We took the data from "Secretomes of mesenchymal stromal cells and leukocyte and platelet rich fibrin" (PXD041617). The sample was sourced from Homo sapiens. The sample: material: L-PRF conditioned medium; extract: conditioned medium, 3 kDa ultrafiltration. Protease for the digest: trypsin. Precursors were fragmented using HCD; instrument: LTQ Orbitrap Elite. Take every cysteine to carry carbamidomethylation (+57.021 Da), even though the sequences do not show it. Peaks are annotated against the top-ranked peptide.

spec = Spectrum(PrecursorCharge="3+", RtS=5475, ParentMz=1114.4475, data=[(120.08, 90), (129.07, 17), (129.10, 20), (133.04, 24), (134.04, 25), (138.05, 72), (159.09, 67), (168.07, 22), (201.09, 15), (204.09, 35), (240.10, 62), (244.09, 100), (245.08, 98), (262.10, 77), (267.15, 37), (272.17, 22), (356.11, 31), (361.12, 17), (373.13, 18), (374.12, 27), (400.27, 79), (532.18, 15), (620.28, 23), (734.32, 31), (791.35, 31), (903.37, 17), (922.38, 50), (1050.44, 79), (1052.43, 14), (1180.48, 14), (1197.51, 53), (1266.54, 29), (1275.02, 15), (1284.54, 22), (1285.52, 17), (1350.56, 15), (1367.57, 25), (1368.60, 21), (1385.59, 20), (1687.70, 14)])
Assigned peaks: 120.08 = Imm-F, 133.04 = Imm-C(cam), 134.04 = y1+, 159.09 = Imm-W, 201.09 = internal AE, 244.09 = y2-H2O+, 245.08 = y2-NH3+, 262.10 = y2+, 267.15 = a2+, 361.12 = internal CAE, 373.13 = y3-H2O+, 374.12 = y3-NH3+, 620.28 = b5+, 734.32 = b6+, 791.35 = b7+, 922.38 = b8+, 1050.44 = b9+, 1180.48 = b10-NH3+, 1197.51 = b10+, 1266.54 = b11-H2O+, 1275.02 = b21++, 1284.54 = b11+, 1367.57 = b12-H2O+, 1385.59 = b12+
Top hit: FFTSHNGMQFSTWDNDNDKFEGNCAEQD
Certainty: 0.90
Other candidates: none close
Calculated monoisotopic mass: 3340.3098 Da
Error: +3.2 ppm
Explained intensity: 68%
Bonds covered: 11 of 27
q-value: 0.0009